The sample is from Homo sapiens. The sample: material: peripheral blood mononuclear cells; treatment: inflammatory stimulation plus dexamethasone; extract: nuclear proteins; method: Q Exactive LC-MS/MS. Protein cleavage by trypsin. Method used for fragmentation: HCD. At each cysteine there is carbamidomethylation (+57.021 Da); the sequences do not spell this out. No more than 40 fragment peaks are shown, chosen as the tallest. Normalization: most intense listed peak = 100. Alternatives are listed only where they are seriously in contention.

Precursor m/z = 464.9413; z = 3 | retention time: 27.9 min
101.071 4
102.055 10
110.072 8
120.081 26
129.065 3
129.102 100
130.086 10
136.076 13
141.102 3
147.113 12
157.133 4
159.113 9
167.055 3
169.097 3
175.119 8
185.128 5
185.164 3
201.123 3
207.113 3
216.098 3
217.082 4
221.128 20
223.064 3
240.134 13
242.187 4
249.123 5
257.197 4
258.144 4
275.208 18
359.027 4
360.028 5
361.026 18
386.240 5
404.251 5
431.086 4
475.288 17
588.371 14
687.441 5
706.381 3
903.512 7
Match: IKTFSEVLAEKK
Probability: 0.99
Modified residues: none
Formula: C64H109N15O19
Calculated mass: 1391.8024 Da
Matched intensity: 61%
Source protein: Zinc finger CCCH domain-containing protein 11A (ZC3H11A, O75152)
Residues: 403-414
Organism: Homo sapiens
Assignments: y1 (147.113); y2 (275.208); y3 (404.251); y4 (475.288); y5 (588.371); y6 (687.441); y8 (903.512); b2 (242.187); b6 (706.381); y1-H2O (129.102); y1-NH3 (130.086); y2-H2O (257.197); y3-H2O (386.240); immonium E (102.055); immonium F (120.081)